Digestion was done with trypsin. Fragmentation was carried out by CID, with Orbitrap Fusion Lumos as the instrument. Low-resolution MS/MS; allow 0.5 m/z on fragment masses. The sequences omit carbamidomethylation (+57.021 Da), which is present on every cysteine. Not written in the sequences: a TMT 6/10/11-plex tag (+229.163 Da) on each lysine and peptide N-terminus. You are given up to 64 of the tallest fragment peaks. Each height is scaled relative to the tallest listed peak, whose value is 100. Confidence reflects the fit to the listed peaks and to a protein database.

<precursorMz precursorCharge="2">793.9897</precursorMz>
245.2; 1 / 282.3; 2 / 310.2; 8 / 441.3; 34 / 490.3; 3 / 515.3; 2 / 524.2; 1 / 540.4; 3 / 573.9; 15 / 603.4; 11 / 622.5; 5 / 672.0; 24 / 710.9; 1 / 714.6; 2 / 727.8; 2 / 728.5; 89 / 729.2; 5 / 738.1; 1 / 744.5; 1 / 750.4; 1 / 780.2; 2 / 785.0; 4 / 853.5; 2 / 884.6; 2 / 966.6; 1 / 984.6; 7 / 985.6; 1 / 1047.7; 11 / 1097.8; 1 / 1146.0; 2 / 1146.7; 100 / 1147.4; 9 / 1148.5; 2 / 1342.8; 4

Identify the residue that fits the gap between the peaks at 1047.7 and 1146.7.
Difference 99.0, in line with valine (V) (residue mass 99.1).

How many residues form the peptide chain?
It contains 12 residues.

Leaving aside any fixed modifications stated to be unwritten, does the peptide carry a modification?
Nope.

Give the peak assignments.
245.2: y2+ +IL; 441.3: y4+ +PV; 540.4: y5+ +V; 984.6: y9+; 490.3: b2+ +FI; 603.4: b3+ +L; 884.6: b6+ +PPS; 1047.7: b7+ +Y; 1146.7: b8+ +V; 1342.8: b10+ +PV; 966.6: y9-H2O+; 785.0: precursor-H2O++; 985.6: y9+ isotope

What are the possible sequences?
1. FILPPSYVPVIL (0.99)